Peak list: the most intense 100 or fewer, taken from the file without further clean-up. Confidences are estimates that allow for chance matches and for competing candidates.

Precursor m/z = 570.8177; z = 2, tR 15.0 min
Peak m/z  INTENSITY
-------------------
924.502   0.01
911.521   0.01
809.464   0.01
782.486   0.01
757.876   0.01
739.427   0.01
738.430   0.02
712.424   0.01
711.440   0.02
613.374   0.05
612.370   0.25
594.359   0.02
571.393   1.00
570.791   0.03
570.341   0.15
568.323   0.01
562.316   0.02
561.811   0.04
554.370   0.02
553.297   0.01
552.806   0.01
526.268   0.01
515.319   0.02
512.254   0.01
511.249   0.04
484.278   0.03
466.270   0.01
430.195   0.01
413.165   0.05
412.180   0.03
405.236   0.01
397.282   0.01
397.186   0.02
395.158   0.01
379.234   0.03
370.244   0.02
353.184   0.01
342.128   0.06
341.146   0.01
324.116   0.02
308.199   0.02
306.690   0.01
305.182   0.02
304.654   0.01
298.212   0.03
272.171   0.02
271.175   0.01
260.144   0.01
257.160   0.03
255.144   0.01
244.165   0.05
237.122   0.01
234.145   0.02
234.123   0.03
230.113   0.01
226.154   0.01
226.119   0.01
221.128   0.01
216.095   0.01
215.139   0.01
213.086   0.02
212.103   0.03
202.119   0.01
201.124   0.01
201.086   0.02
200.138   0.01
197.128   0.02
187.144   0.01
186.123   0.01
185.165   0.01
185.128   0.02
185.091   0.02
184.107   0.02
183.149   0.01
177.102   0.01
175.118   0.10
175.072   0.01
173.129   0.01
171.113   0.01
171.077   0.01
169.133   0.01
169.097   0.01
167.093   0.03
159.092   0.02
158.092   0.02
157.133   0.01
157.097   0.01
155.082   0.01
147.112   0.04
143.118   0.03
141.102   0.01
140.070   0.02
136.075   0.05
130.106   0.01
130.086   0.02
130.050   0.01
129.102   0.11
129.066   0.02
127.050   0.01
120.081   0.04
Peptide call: QTEAVPPIASK, 99%
Modified residues: none
Chemical formula: C50H85N13O17
Error: +1.9 ppm
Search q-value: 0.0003
Protein match: Probable elongation factor 1-gamma 1 (At1g09640, O04487)
Location: 208-218
Species: Arabidopsis thaliana
Residues the ladder does not order: Q1-T2, P7-I8
Fragment ions:
y1-H2O	129.102
y1-NH3	130.086
y1-H2O+i	130.106
y1	147.112
a2	202.119
b2-H2O	212.103
b2-NH3	213.086
b2	230.113
y2	234.145
y3	305.182
y6²⁺	306.690
int. PPI	308.199
b3-H2O	341.146
b3-NH3	342.128
int. PPIA	379.234
b4-H2O	412.180
b4-NH3	413.165
b4	430.195
int. PPIAS	466.270
b5-H2O	511.249
b5-H2O+i	512.254
y5	515.319
p-H2O²⁺	561.811
p-H2O²⁺+i	562.316
y6-H2O	594.359
y6	612.370
y6+i	613.374
y7	711.440
y8	782.486
y9	911.521

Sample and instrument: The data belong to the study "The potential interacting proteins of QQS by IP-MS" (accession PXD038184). Derived from Arabidopsis thaliana. The study looks for proteins that interact with QQS during Arabidopsis pollen development. Anther proteins from wild type and from plants overexpressing tagged QQS (35S:QQS-Flag or 35S:QQS-GFP) at flower stages 12-15 were immunoprecipitated with anti-Flag or GFP-Trap beads and analysed by mass spectrometry. Sample details: material: anthers; time: flower stage 12-15; extract: immunoprecipitate. Cleaved with trypsin. The measurements used LTQ as the mass spectrometer and HCD for fragmentation.